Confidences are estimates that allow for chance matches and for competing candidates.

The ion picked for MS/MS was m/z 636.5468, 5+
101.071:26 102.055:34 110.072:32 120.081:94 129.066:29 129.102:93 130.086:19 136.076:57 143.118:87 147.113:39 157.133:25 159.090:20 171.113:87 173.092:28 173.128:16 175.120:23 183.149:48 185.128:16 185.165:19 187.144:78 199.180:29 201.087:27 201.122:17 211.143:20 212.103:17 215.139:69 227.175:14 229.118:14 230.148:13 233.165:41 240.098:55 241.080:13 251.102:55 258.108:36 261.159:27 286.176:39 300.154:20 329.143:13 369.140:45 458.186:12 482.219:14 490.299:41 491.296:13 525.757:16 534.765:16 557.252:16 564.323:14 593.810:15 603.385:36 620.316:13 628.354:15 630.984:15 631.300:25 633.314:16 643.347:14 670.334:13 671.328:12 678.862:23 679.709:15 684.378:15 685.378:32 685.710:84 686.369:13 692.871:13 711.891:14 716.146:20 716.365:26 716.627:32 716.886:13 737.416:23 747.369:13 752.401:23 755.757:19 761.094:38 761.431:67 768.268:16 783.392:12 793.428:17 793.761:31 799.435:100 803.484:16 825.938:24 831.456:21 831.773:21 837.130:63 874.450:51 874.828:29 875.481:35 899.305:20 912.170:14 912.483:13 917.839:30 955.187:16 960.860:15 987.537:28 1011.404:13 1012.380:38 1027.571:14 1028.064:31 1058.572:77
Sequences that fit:
#1 VAEQELLDASERVQLLHTQNTSLINTKK - 0.99
Formula: C136H232N40O47 | Calculated mass: 3177.6994 Da | Precursor error: -0.5 ppm | Backbone bonds with an ion: 14 of 27 | Neutral mass: 3177.698 Da
Peak labels: 101.071 [Imm-Q]; 102.055 [Imm-E]; 110.072 [Imm-H]; 129.102 [y1-H2O]; 130.086 [y1-NH3]; 143.118 [a2]; 147.113 [y1]; 171.113 [b2]; 300.154 [b3]; 329.143 [AEQ internal]; 458.186 [AEQE internal]; 490.299 [y4]; 557.252 [b5]; 603.385 [y5]; 670.334 [b6]; 671.328 [b12(2+)]; 684.378 [y12-NH3(2+)]; 692.871 [y12(2+)]; 737.416 [y19(3+)]; 761.094 [y20(3+)]; 761.431 [y20(3+) M+1]; 799.435 [y21(3+)]; 803.484 [y7]; 837.130 [y22(3+)]; 874.828 [y23(3+)]; 917.839 [y24(3+)]

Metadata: Organism(s): Mus musculus. Sample conditions: genotype: wild type; material: skeletal muscle; extract: integral membrane fraction (carbonate-extracted); time: adult. For digestion, trypsin was used.